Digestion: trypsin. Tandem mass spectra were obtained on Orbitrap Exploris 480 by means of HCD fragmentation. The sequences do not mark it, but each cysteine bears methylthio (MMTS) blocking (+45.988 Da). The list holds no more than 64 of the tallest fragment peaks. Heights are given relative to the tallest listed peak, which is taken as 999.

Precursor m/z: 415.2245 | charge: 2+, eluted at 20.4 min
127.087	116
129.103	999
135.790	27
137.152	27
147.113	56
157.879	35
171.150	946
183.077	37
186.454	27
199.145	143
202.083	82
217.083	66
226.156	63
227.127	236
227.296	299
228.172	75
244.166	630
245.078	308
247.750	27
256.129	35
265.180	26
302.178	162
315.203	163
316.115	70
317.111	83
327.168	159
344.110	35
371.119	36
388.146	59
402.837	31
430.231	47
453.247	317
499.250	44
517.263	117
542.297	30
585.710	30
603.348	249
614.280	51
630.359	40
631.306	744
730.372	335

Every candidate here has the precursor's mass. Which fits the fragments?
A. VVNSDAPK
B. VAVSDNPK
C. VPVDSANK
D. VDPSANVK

A
Matched b and y ions stand at 8 for A, 3 for B, 2 for C and 2 for D.

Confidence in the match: 99%
Peak identities: 129.10 y1-H2O | 147.11 y1 | 171.15 a2 | 199.15 b2 | 202.08 internal NS | 226.16 y2-H2O | 244.17 y2 | 315.20 y3 | 317.11 internal NSD | 388.15 internal NSDA | 430.23 y4 | 499.25 y5-H2O | 517.26 y5 | 614.28 y6-NH3 | 631.31 y6 | 730.37 y7